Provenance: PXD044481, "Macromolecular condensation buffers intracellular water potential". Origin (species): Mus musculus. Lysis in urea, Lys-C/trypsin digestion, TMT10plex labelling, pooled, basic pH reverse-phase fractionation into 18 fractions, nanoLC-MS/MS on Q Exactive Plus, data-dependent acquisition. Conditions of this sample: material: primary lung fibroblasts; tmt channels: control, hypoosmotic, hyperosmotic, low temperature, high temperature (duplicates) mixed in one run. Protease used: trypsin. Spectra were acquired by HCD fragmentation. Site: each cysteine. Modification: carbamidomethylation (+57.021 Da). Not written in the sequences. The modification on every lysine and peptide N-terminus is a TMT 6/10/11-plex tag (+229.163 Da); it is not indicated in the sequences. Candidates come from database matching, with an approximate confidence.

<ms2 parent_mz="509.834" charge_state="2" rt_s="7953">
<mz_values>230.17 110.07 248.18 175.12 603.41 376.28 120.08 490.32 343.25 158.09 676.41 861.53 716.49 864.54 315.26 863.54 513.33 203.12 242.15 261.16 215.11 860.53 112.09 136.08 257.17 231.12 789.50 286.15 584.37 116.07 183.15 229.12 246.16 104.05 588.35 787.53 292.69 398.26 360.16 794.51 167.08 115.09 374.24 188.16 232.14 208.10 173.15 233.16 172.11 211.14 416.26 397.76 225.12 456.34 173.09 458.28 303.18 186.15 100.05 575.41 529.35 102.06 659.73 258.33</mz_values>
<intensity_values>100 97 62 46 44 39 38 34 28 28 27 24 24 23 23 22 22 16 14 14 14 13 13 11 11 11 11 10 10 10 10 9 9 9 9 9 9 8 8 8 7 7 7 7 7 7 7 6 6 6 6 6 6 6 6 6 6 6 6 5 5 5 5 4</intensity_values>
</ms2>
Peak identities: 175.12 [y1] | 232.14 [y2] | 303.18 [y3] | 416.26 [y4] | 676.41 [y6] | 343.25 [b1] | 490.32 [b2] | 603.41 [b3] | 716.49 [b4] | 787.53 [b5] | 158.09 [y1-NH3] | 215.11 [y2-NH3] | 286.15 [y3-NH3] | 315.26 [a1] | 575.41 [a3] | 242.15 [internal-LAG] | 374.24 [internal-FLL] | 112.09 [R-NH3 immonium] | 120.08 [F immonium] | 230.17 [intact tag]
Assignment: IFLLAGR (0.70); or LFILAGR (0.15); or LFLIAGR (0.15)